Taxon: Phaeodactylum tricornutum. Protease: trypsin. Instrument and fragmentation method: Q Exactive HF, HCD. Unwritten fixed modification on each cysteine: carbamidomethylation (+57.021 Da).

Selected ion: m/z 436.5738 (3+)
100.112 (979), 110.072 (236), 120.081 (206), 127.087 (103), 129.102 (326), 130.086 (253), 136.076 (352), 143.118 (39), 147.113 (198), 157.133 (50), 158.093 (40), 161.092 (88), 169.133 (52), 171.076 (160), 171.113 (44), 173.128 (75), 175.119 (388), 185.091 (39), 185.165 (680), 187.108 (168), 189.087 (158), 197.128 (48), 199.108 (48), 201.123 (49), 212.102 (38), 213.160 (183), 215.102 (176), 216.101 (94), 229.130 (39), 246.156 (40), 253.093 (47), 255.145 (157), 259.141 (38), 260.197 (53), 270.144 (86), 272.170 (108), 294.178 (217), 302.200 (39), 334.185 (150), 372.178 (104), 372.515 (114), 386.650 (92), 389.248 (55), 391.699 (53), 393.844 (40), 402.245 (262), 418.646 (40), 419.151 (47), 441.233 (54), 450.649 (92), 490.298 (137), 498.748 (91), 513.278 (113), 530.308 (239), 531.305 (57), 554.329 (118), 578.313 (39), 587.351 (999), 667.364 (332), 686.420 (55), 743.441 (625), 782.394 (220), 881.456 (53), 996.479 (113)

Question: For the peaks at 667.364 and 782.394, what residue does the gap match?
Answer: That is a gap of 115.030, so it matches aspartate (D) (residue mass 115.027).

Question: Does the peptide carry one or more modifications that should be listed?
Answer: No.

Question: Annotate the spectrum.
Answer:
- 175.12: y1 +R
- 246.16: y2 +A
- 402.25: y4 +GV
- 530.31: y5 +Q
- 667.36: y6 +H
- 334.19: y6(2+)
- 782.39: y7 +D
- 391.70: y7(2+)
- 881.46: y8 +V
- 441.23: y8(2+)
- 996.48: y9 +D
- 498.75: y9(2+)
- 213.16: b2 +VL
- 158.09: y1-NH3
- 229.13: y2-NH3
- 513.28: y5-NH3
- 185.17: a2
- 110.07: imm H

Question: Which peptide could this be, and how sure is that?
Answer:
* VLVDVDHQGVAR | secure

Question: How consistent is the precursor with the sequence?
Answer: The m/z calculates to 436.5737, so the error is +0.2 ppm.

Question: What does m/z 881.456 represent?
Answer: m/z 881.456 is labelled y8, which refers to the last 8 residues (VDHQGVAR), charge 1+.

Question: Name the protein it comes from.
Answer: Enoyl-CoA hydratase/isomerase domain-containing protein (PTTT1_LOCUS49086, A0A8J9TY42), residues 69 to 80.